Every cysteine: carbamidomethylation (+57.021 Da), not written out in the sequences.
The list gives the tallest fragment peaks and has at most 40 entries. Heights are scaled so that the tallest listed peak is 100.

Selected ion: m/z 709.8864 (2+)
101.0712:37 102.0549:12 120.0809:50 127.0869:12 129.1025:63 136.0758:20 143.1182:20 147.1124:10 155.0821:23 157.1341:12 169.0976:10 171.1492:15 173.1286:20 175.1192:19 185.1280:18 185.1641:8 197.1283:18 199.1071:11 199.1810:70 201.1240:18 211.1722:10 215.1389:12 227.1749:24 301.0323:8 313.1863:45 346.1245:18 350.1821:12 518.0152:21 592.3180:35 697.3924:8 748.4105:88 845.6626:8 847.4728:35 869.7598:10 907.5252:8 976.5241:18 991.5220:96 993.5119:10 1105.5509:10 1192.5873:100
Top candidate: LISEEVGVGFNVR
Est. probability: 99%
Calculated monoisotopic mass: 1417.7565 Da; Precursor mass error: +1.2 ppm; Explained intensity: 54%; Bonds covered: 7 of 12; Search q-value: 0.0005; Order not fixed by the main ion series: G7-V8, G9-V12
Ion assignments: y11 at 1192.5873, y7 at 748.4105, a2 at 199.1810, F immonium at 120.0809, internal VGVG at 313.1863, y5 at 592.3180, y8 at 847.4728, b2 at 227.1749, internal IS-CO at 173.1286, y1 at 175.1192, internal SEE at 346.1245, internal IS at 201.1240, y9 at 976.5241, E immonium at 102.0549, y10 at 1105.5509

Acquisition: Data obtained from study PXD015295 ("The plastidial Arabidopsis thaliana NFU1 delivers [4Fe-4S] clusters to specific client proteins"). The sample was obtained from Arabidopsis thaliana. Sample details: material: seedlings; time: 14 days; extract: anti-GFP co-immunoprecipitate. Enzyme: trypsin. Tandem mass spectra were obtained on Q Exactive. Multiply charged fragments may be listed at their singly charged m/z, since the data were charge-deconvoluted.